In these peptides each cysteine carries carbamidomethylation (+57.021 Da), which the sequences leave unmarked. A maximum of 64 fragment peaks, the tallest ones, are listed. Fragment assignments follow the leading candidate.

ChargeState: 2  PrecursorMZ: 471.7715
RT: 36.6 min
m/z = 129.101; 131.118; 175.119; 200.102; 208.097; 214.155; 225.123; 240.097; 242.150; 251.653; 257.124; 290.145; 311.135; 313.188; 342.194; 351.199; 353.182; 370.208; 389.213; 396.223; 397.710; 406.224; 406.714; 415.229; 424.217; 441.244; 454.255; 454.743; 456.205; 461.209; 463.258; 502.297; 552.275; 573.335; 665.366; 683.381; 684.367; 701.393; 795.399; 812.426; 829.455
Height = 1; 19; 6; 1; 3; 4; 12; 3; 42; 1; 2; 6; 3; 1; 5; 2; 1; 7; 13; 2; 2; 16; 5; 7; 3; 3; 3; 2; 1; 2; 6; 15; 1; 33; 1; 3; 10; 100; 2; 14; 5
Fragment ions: 175.119 (y1) | 290.145 (y2) | 389.213 (y3) | 502.297 (y4) | 251.653 (y4++) | 573.335 (y5) | 701.393 (y6) | 351.199 (y6++) | 829.455 (y7) | 415.229 (y7++) | 242.150 (b2) | 370.208 (b3) | 441.244 (b4) | 683.381 (y6-H2O) | 684.367 (y6-NH3) | 342.194 (y6-H2O++) | 812.426 (y7-NH3) | 406.224 (y7-H2O++) | 406.714 (y7-NH3++) | 225.123 (b2-NH3) | 353.182 (b3-NH3) | 424.217 (b4-NH3) | 214.155 (a2) | 463.258 (precursor-NH3++) | 200.102 (int. QA) | 257.124 (int. QQ) | 313.188 (int. QAI)
Possible identities: {"LQQAIVDR": "very high"}
Mods: none | Calculated mass: 941.5294 Da | Precursor mass error: -1.0 ppm | Matched intensity: 88% | Cleavages seen: 7 of 7 | Measured neutral mass: 941.528 Da | Residues the ladder does not order: none

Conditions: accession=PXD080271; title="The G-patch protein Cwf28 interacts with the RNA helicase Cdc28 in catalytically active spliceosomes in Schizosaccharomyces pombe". The biological material was derived from Schizosaccharomyces pombe. Sample conditions: strain: h- cwf28-TAP::KanMX4; genotype: Cwf28 C-terminally TAP-tagged; material: tandem affinity purification eluate from cells; treatment: bait: Cwf28-TAP; medium: YE + 5S, 32 °C; extract: tandem affinity purification, tryptic digest. Digestion of the proteins employed trypsin. Spectra were acquired by HCD fragmentation; the instrument was LTQ Orbitrap Elite.